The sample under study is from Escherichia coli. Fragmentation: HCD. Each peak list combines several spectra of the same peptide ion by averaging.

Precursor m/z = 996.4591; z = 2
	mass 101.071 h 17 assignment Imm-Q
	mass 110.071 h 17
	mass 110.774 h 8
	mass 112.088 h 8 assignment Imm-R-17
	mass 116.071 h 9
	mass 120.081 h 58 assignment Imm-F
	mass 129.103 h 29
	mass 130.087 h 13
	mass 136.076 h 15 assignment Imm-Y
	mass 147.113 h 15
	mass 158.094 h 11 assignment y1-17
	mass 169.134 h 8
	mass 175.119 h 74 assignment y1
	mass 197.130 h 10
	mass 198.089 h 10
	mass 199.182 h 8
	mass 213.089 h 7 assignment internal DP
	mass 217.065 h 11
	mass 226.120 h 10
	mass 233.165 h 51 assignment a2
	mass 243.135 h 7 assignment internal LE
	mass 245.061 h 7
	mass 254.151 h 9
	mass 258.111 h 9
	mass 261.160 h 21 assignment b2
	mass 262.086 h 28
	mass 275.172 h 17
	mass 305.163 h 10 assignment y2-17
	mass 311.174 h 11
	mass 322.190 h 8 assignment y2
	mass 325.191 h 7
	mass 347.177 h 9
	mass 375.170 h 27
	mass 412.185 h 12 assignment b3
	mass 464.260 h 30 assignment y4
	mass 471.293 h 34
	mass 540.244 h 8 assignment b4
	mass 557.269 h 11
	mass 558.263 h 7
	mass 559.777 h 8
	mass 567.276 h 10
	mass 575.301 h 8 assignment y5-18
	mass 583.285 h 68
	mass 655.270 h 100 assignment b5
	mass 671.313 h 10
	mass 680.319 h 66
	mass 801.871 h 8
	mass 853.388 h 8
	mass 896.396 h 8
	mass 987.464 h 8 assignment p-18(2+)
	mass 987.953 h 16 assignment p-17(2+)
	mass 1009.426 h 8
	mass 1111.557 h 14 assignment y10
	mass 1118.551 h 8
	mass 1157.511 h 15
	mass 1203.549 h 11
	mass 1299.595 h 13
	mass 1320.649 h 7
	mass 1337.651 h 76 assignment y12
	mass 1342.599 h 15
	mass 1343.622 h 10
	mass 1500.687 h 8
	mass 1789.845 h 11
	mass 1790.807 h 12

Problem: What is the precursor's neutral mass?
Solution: Using (m/z − 1.00728) × 2, the mass is 1990.904 Da.

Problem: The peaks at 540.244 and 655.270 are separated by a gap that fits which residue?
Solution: The peaks are 115.026 apart, matching aspartate (D) with residue mass 115.027.

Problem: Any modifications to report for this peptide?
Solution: Yes. To be listed: a sodium ion in place of a proton on E3.

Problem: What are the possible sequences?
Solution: FIEQDPEGQYGLEAAFR with a sodium ion in place of a proton (+21.982 Da); the site is not settled - very strong

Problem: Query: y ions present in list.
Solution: y1, y2, y4, y10 and y12.